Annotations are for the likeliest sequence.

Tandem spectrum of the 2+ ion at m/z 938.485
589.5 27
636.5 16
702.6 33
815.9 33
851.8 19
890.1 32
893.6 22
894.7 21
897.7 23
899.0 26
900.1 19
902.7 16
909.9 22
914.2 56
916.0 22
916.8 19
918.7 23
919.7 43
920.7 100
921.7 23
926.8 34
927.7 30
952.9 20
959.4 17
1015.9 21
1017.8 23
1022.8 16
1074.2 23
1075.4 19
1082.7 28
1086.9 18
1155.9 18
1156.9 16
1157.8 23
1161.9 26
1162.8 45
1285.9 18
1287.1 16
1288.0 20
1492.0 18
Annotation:
589.5,y5
702.6,y6
815.9,y7
1015.9,y9
1086.9,y10
1285.9,y12
1288.0,b13
1492.0,b15
1157.8,b12-NH3
1287.1,y12 isotope
Top candidate: DFGLSAAQAEALLGM[Oxidation]PLR 90%
Elemental formula: C82H134N22O26S
Theoretical neutral mass: 1874.9560 Da
Cleavages seen: 7 of 17
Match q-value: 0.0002
Order not shown by the fragments: D1-A6, A7-Q8, E10-A11, G14-M15, P16-R18

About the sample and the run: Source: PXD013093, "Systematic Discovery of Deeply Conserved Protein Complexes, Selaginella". The biological material was derived from Selaginella moellendorffii. Recorded for this sample: run type: fraction series; material: green tissue; extract: native protein extract, size exclusion chromatography; fraction: SEC fraction 05. Digestion of the proteins employed trypsin. Source instrument: Orbitrap Fusion Lumos. Expect fragment mass errors of up to 0.5 m/z.